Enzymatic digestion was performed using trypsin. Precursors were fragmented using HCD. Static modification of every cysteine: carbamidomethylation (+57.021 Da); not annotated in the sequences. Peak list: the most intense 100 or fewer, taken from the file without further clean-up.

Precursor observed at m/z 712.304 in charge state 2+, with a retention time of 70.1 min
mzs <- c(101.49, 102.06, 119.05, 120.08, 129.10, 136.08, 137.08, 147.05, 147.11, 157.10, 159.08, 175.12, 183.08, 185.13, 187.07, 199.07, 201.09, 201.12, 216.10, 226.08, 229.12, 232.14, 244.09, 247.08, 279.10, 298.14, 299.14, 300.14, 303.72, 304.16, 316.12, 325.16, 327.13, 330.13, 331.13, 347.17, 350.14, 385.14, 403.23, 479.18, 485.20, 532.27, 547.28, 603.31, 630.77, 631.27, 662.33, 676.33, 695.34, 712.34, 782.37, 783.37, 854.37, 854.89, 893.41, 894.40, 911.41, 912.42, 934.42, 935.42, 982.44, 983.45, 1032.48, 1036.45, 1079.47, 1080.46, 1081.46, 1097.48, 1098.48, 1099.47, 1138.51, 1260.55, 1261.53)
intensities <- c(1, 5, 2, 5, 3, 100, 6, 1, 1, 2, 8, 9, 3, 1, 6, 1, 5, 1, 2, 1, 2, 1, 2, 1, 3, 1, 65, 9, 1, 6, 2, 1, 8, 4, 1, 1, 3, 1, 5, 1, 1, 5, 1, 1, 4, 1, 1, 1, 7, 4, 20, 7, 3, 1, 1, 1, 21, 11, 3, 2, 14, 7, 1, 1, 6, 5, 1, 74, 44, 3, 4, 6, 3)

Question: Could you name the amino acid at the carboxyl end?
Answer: Arginine (R).

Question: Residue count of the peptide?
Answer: A total of 11 residues.

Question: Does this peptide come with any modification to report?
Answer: Yes - deamidation on N3.

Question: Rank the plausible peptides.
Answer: YYN[Deamidated]AESYEVER
Estimated probability: 99%
Competing matches: n/a

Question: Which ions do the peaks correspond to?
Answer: 102.06 = Imm-E, 136.08 = Imm-Y, 137.08 = Imm-Y M+1, 159.08 = internal N[Deamidated]A-28, 175.12 = y1, 183.08 = internal AE-18, 187.07 = internal N[Deamidated]A, 201.09 = internal AE, 201.12 = internal EV-28, 229.12 = internal EV, 279.10 = internal YN[Deamidated], 299.14 = a2, 300.14 = a2 M+1, 304.16 = y2, 316.12 = internal N[Deamidated]AE, 327.13 = b2, 350.14 = internal YN[Deamidated]A, 403.23 = y3, 532.27 = y4, 630.77 = y10^2+, 631.27 = y10^2+ M+1, 695.34 = y5, 782.37 = y6, 783.37 = y6 M+1, 893.41 = y7-18, 894.40 = y7-18 M+1, 911.41 = y7, 912.42 = y7 M+1, 982.44 = y8, 983.45 = y8 M+1, 1079.47 = y9-18, 1097.48 = y9, 1098.48 = y9 M+1, 1099.47 = y9 M+2, 1260.55 = y10

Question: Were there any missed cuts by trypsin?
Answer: The peptide contains none.